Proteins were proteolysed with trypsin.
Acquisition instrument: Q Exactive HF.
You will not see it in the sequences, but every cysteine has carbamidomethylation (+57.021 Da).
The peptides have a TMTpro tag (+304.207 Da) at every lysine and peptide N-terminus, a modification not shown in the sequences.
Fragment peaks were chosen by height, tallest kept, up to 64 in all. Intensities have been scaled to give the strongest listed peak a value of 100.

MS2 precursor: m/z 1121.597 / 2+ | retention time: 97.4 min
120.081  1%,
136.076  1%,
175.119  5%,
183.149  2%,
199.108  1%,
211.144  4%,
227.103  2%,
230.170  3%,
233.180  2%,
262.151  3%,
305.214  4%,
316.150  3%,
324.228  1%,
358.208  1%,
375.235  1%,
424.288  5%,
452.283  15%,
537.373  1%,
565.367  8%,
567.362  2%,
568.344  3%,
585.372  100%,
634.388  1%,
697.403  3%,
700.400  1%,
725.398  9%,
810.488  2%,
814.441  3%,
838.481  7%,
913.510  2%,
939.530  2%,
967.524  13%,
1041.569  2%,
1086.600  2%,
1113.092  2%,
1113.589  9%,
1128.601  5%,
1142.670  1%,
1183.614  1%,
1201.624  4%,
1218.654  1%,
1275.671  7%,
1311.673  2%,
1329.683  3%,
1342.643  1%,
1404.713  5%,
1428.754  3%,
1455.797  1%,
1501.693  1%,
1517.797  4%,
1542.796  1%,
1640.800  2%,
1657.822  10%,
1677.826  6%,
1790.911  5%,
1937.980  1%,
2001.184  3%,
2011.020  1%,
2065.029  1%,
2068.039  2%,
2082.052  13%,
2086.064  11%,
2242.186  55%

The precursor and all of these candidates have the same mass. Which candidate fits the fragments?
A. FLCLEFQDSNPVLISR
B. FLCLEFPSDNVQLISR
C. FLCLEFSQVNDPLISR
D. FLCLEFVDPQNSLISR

Chosen: C (FLCLEFSQVNDPLISR).

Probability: 99%
Matched peaks: {"585.372": "y5+", "2242.186": "precursor+", "452.283": "b1+", "967.524": "b5+", "1657.822": "b11+", "725.398": "b3+", "565.367": "b2+", "1275.671": "y11+", "838.481": "b4+", "1677.826": "y14+", "1404.713": "y12+", "1790.911": "y15+", "1128.601": "y10+", "424.288": "a1+", "175.119": "y1+", "1201.624": "b7+", "1517.797": "y13+", "305.214": "whole tag", "211.144": "internal-PL", "1329.683": "b8+", "1428.754": "b9+", "568.344": "y5-NH3+", "262.151": "y2+", "814.441": "y7+", "697.403": "a3+", "913.510": "y8+", "1113.092": "precursor-NH3++", "183.149": "internal-PL-CO", "1041.569": "y9+", "1311.673": "b8-H2O+", "810.488": "a4+", "567.362": "y5-H2O+", "939.530": "a5+", "1640.800": "b11-NH3+", "324.228": "internal-PLI", "700.400": "y6+", "537.373": "a2+", "1183.614": "b7-H2O+", "1542.796": "b10+", "375.235": "y3+", "358.208": "y3-NH3+", "120.081": "immonium F"}